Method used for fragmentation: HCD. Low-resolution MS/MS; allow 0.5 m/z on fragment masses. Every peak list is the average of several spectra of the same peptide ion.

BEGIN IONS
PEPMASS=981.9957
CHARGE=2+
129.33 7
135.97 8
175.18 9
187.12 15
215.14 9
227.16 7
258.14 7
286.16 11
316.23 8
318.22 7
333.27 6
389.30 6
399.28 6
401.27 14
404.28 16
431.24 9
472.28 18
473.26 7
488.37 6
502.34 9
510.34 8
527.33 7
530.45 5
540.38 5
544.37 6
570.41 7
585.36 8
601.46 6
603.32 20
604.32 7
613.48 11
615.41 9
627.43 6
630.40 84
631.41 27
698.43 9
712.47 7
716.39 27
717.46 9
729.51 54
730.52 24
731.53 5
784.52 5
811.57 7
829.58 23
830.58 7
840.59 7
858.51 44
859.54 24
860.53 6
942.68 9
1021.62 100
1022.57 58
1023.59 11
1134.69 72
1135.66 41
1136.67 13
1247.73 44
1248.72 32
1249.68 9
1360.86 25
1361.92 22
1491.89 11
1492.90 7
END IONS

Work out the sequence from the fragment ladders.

A neutral mass of 1961.977 Da follows from the precursor at m/z 981.9957 with charge 2+.

Reading from the C-terminal end, the y series starts at water plus a proton (19.018):
y1 175.18: +156.16 = R
y3 333.27: +158.09 = a gap, perhaps A + S, or G + T
y4 404.28: +71.01 = A
y6 630.40: +226.12 = a gap, perhaps E + P, or L/I + L/I
y7 729.51: +99.11 = V
y8 858.51: +129.00 = E
y9 1021.62: +163.11 = Y
y10 1134.69: +113.07 = L/I
y11 1247.73: +113.04 = L/I
y12 1360.86: +113.13 = L/I
y13 1491.89: +131.03 = M
Remaining mass between the last y ion and MH+: 471.09 = a gap, not read here

From the N-terminus, the b series, with one proton (1.007) as its origin:
b2 215.14: +214.13 = a gap, perhaps D + V, or L/I + T
b3 286.16: +71.02 = A
b4 401.27: +115.11 = D
b5 472.28: +71.01 = A
b6 603.32: +131.04 = M
b7 716.39: +113.07 = L/I
b8 829.58: +113.19 = L/I
b9 942.68: +113.10 = L/I

These steps get as far as {214.13}ADAMLLLYEV{226.12}A{158.09}R, leaving the gaps open. L is written for L/I.

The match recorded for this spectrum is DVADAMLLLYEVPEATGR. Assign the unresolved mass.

214.13 = DV (calculated 214.095)
226.12 = PE (calculated 226.095)
158.09 = TG (calculated 158.069)
The whole peptide comes to 1961.977 Da, against 1961.977 measured.

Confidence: 99%
Peak assignments: y1 175.18; y3 333.27; y4 404.28; y6 630.40; y7 729.51; y8 858.51; y9 1021.62; y10 1134.69; y11 1247.73; y12 1360.86; y13 1491.89; b2 215.14; b3 286.16; b4 401.27; b5 472.28; b6 603.32; b7 716.39; b8 829.58; b9 942.68; y3-NH3 316.23; y7-NH3 712.47; y8-H2O 840.59; y9-H2O(2+) 502.34; y11-H2O(2+) 615.41; b6-H2O 585.36; b7-H2O 698.43; b8-H2O 811.57; a2 187.12; a3 258.14; b5 13C 473.26; b6 13C 604.32; y6 13C 631.41; b7 13C 717.46; y7 13C 730.52; b8 13C 830.58; y8 13C 859.54; y9 13C 1022.57; y10 13C 1135.66; y11 13C 1248.72; y12 13C 1361.92; y13 13C 1492.90